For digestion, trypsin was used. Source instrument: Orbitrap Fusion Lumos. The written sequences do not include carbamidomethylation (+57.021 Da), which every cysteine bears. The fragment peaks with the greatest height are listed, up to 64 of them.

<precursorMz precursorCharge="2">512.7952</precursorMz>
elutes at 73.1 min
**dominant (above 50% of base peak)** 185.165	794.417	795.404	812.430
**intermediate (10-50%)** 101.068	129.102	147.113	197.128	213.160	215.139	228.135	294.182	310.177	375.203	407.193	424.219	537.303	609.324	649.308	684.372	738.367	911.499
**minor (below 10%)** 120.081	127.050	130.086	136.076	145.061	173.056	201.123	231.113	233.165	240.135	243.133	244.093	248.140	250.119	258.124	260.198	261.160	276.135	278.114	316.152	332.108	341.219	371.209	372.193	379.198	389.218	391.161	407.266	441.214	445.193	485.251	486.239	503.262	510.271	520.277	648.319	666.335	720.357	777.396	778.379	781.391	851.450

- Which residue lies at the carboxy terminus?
  K = lysine.

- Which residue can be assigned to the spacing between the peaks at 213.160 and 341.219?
  Difference 128.059, in line with glutamine (Q) (residue mass 128.059).

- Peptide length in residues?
  Number of residues: 8.

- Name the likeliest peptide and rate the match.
  #1 VLQFYLNK	85%
#2 VLQFLYNK	15%
The order of two neighbouring residues is in doubt.

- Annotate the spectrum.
  120.081,imm(F)
129.102,y1-H2O
130.086,y1-NH3
136.076,imm(Y)
147.113,y1
185.165,a2
213.160,b2
228.135,int(LN)
248.140,int(QF-CO)
276.135,int(QF)
341.219,b3
389.218,int(LQF)
520.277,y4-NH3
537.303,y4
684.372,y5
795.404,y6-NH3
812.430,y6

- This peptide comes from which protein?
  Pentacotripeptide-repeat region of PRORP domain-containing protein (g.10718, A0A1B6F7H3, Cuerna arida), residues 821 to 828.

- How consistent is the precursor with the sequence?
  +0.5 ppm, based on a calculated m/z of 512.7949.